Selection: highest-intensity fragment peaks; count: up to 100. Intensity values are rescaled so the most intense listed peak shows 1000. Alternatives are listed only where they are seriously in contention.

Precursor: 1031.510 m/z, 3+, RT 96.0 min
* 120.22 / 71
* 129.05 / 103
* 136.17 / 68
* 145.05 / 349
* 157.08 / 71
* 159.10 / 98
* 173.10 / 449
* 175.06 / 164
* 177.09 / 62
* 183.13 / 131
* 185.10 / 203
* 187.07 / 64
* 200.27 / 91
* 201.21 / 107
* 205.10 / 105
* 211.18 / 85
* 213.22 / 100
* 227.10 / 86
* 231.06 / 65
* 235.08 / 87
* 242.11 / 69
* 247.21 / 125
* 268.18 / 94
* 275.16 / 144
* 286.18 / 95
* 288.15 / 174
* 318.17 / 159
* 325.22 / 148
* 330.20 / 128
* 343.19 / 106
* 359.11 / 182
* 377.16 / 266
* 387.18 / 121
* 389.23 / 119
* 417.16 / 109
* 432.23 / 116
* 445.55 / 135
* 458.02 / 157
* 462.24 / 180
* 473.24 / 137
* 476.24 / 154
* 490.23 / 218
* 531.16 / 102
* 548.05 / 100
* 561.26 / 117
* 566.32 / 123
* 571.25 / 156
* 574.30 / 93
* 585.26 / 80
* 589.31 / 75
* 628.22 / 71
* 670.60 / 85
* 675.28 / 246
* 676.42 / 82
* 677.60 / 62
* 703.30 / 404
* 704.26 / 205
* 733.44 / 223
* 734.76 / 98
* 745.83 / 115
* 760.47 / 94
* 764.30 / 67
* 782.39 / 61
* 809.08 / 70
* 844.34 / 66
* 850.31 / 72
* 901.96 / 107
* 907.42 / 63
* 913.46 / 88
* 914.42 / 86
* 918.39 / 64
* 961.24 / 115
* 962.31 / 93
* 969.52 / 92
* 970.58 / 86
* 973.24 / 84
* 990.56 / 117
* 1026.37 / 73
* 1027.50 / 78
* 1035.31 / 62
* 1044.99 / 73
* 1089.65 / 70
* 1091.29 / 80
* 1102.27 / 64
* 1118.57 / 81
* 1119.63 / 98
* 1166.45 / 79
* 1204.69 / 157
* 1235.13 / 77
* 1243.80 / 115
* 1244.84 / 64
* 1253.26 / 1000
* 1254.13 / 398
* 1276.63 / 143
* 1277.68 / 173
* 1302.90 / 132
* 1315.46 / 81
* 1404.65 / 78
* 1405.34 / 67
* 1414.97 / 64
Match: TAIGFVPSYSMHPIISDGTQTEWLQASR - 0.99
Modifications: none
Chemical formula: C138H210N36O43S
Share of listed intensity explained: 24%
Bonds covered: 13 of 27
Source protein: Histidinol-phosphate aminotransferase (hisC, A0QX82)
Taxon: Mycolicibacterium smegmatis
Measured neutral mass: 3091.508 Da
Residues the ladder does not order: T1-A2, P7-H12, P13-D17, G18-T19, T21-E22, Q25-S27
Assigned peaks:
* 120.22 = immonium F
* 136.17 = immonium Y
* 145.05 = a2
* 157.08 = y1-H2O
* 159.10 = immonium W
* 173.10 = b2
* 175.06 = y1
* 231.06 = y4(2+)
* 268.18 = b3-H2O
* 286.18 = b3
* 325.22 = b4-H2O
* 343.19 = b4
* 462.24 = a5
* 490.23 = b5
* 571.25 = b6-H2O
* 574.30 = y5
* 589.31 = b6
* 760.47 = y6
* 901.96 = y16(2+)
* 918.39 = b9-H2O
* 990.56 = y8
* 1118.57 = y9
* 1276.63 = y11

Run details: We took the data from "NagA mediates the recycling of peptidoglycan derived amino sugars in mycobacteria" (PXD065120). Sampled organism(s): Mycolicibacterium smegmatis. Sample conditions: material: whole cells; medium: Middlebrook 7H9; time: mid-exponential phase (OD600 0.8); genotype: nagA deletion mutant. Enzyme used for proteolysis: trypsin. Acquired on Orbitrap Fusion. Fragment tolerance: 0.5 m/z.